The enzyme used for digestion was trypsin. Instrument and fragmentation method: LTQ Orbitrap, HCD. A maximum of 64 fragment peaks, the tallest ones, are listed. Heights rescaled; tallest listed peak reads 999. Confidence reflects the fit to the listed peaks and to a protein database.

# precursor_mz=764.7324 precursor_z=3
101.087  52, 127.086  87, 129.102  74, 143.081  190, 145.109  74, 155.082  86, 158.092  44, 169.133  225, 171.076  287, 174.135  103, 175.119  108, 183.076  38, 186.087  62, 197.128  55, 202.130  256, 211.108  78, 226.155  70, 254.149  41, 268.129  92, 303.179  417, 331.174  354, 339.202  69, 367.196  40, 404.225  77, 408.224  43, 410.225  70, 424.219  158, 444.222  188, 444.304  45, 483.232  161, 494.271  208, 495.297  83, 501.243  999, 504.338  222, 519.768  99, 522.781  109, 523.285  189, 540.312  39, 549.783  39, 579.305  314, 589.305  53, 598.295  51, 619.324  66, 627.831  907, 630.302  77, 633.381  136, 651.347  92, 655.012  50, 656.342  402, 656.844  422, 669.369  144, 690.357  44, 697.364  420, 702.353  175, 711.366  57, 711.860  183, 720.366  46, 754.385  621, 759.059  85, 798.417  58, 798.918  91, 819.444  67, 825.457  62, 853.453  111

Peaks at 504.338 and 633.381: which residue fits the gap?
The observed gap, 129.043, agrees with the residue mass of glutamate (E), 129.043.

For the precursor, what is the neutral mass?
Mass (neutral) 2291.175 Da, computed as (m/z − 1.00728) × 3.

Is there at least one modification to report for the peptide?
Yes, report an iTRAQ 4-plex tag on the N-terminus, oxidation on P3, oxidation on P12 and an iTRAQ 4-plex tag on K20.

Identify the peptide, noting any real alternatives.
[+144.1021]-GEP[+15.9949]GPVGVQGPP[+15.9949]GPAGEEGK[+144.1021]R (very likely)

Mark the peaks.
127.086 -> internal GP-CO, 143.081 -> internal P[+15.9949]G-CO, 145.109 -> cleaved tag, 155.082 -> internal GP, 158.092 -> y1-NH3, 169.133 -> internal PV-CO, 171.076 -> internal P[+15.9949]G, 174.135 -> a1, 175.119 -> y1, 186.087 -> internal QG, 197.128 -> internal PV, 202.130 -> b1, 211.108 -> internal PP[+15.9949], 254.149 -> internal GPV, 268.129 -> internal P[+15.9949]GP, 303.179 -> a2, 331.174 -> b2, 367.196 -> internal P[+15.9949]GPV, 410.225 -> y6(2+), 424.219 -> internal P[+15.9949]GPVG, 444.222 -> b3, 483.232 -> b4-H2O, 494.271 -> y8(2+), 501.243 -> b4, 504.338 -> y3, 522.781 -> y9(2+), 523.285 -> internal P[+15.9949]GPVGV, 579.305 -> y10(2+), 598.295 -> b5, 619.324 -> y11-NH3(2+), 627.831 -> y11(2+), 633.381 -> y4, 656.342 -> y12(2+), 656.844 -> y12(2+) isotope, 669.369 -> a6, 697.364 -> b6, 711.366 -> y13-H2O(2+), 711.860 -> y13-NH3(2+), 720.366 -> y13(2+), 754.385 -> b7, 759.059 -> prec-NH3(3+), 798.417 -> y15(2+), 798.918 -> y15(2+) isotope, 819.444 -> y6, 825.457 -> a8, 853.453 -> b8